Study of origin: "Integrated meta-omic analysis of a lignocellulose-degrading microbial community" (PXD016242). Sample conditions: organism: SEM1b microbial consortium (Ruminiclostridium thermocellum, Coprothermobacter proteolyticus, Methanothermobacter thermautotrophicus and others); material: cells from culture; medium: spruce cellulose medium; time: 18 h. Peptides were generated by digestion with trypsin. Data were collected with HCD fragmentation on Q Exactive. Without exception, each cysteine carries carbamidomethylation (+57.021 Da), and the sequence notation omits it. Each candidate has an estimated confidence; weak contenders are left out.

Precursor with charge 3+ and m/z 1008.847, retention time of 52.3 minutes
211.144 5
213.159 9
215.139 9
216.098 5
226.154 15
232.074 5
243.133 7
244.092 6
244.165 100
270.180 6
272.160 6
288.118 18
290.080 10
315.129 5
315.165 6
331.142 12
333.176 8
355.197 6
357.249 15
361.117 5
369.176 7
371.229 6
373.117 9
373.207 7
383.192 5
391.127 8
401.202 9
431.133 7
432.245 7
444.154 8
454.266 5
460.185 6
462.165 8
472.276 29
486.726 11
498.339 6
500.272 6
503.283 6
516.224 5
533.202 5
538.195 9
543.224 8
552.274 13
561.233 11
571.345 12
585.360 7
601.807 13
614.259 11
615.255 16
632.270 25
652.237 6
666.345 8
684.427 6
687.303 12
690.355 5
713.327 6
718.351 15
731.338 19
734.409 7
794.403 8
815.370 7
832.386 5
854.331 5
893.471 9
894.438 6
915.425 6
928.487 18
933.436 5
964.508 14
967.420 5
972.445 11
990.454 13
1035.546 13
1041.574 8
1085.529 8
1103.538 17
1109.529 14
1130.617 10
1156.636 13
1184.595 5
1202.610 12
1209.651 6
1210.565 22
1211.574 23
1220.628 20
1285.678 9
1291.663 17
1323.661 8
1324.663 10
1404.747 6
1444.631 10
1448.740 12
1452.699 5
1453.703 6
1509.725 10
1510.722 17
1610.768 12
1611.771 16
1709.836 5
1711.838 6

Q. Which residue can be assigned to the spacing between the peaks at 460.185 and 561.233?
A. Subtraction gives 101.048, which matches the residue mass of threonine (T) (101.048).

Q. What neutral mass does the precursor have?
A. Take the m/z, subtract 1.00728, multiply what remains by 3, and you get 3023.519 Da.

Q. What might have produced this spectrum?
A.
1. VACETAVTTGLVLVTGEITTNCYVDIPK	firm

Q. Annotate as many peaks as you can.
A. 244.17: y2 | 357.25: y3 | 472.28: y4 | 571.35: y5 | 734.41: y6 | 894.44: y7 | 1109.53: y9 | 1210.57: y10 | 1323.66: y11 | 1452.70: y12 | 1509.73: y13 | 1610.77: y14 | 1709.84: y15 | 331.14: b3 | 460.19: b4 | 561.23: b5 | 632.27: b6 | 731.34: b7 | 832.39: b8 | 933.44: b9 | 990.45: b10 | 1103.54: b11 | 1202.61: b12 | 226.15: y2-H2O | 454.27: y4-H2O | 543.22: b5-H2O | 614.26: b6-H2O | 713.33: b7-H2O | 915.43: b9-H2O | 972.45: b10-H2O | 1085.53: b11-H2O | 1184.60: b12-H2O | 211.14: internal-IP | 213.16: internal-LV | 215.14: internal-IT | 216.10: internal-TN | 232.07: internal-AC | 243.13: internal-EI | 270.18: internal-GLV | 272.16: internal-TAV | 288.12: internal-TGE | 290.08: internal-CE | 361.12: internal-ACE | 371.23: internal-TGLV | 373.12: internal-CET-H2O | 373.21: internal-TAVT | 391.13: internal-CET | 401.20: internal-ETAV | 462.17: internal-ACET | 538.20: internal-CYVD | 1211.57: y10 13C | 1324.66: y11 13C | 1453.70: y12 13C | 1510.72: y13 13C | 1611.77: y14 13C

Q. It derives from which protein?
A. S-adenosylmethionine synthase (metK, A3DHM4, Acetivibrio thermocellus), residues 40 to 67.